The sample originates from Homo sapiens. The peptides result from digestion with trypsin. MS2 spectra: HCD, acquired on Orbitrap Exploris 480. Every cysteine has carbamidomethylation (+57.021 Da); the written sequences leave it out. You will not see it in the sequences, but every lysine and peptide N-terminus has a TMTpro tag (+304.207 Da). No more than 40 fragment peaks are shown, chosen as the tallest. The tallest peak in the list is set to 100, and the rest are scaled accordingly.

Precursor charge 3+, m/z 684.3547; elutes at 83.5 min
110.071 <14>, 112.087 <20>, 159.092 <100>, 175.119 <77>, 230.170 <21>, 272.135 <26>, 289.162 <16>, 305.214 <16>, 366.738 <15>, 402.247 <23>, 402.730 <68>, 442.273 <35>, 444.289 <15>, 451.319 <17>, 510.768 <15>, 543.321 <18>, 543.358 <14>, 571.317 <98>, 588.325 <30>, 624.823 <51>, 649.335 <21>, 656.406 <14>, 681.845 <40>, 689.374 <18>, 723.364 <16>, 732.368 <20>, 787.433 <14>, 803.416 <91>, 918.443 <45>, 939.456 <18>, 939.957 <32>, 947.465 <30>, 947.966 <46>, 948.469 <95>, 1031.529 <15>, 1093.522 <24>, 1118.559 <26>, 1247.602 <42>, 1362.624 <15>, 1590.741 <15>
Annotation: 175.119 = y1 +R; 289.162 = y2 +N; 402.247 = y3 +L; 588.325 = y4 +W; 689.374 = y5 +T; 803.416 = y6 +N; 918.443 = y7 +D; 1031.529 = y8 +L; 1118.559 = y9 +S; 1247.602 = y10 +E; 1362.624 = y11 +D; 1590.741 = y13 +VE; 402.730 = b4^2; 510.768 = b6^2 +ES; 624.823 = b8^2 +LD; 681.845 = b9^2 +N; 732.368 = b10^2 +T; 272.135 = y2-NH3; 543.358 = b2-NH3; 787.433 = b4-NH3; 723.364 = b10-H2O^2; 112.087 = imm. R-NH3; 159.092 = imm. W; 305.214 = cleaved tag
Candidate sequences:
  RVEDESLDNTWLNR (99%)
PTMs: only the fixed ones | Chemical formula: C81[13C]7H140N24[15N]2O30 | Theoretical neutral mass: 2050.0404 Da | Error: +0.9 ppm | Cleavages seen: 12 of 13 | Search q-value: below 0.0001 | Protein match: Cohesin subunit SA-1 (STAG1, Q8WVM7) | Position in protein: 1088-1101 | Order taken from the database: V2-E3